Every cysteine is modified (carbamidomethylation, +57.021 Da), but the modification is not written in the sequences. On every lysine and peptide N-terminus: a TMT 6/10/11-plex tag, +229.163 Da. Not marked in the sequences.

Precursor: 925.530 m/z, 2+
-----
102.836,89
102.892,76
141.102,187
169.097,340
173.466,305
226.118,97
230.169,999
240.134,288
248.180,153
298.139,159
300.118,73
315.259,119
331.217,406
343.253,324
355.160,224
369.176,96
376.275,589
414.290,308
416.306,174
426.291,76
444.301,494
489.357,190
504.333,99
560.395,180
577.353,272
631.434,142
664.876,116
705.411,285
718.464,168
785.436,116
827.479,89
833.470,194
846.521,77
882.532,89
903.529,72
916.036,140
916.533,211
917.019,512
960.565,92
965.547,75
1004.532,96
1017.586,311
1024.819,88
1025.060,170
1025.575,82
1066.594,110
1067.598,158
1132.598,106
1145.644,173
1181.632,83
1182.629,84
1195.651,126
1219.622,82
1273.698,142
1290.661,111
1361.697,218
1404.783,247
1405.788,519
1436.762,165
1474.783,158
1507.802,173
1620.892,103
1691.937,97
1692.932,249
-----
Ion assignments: 230.169 whole tag; 315.259 a1; 343.253 b1; 376.275 y1; 414.290 b2; 489.357 y2; 560.395 y3; 577.353 b3; 631.434 y4; 705.411 b4; 718.464 y5; 833.470 b5; 846.521 y6; 917.019 precursor-NH3 2+; 960.565 y7; 1004.532 b7; 1017.586 y8; 1132.598 b8; 1145.644 y9; 1219.622 b9; 1273.698 y10; 1290.661 b10; 1361.697 b11; 1436.762 y11; 1474.783 b12; 1507.802 y12
Likeliest peptide: LAYQQGNQSAALK
Probability correct: 99%
Mods: only the fixed ones
Share of listed intensity explained: 49%
Species: Chaetomium thermophilum
Measured neutral mass: 1849.045 Da
Order taken from the database: none

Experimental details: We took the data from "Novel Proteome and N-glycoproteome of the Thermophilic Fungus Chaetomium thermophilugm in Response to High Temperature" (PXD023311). Organism(s): Thermochaetoides thermophila. The protein sample was treated with trypsin for digestion. MS/MS on Q Exactive Plus, fragmentation by HCD.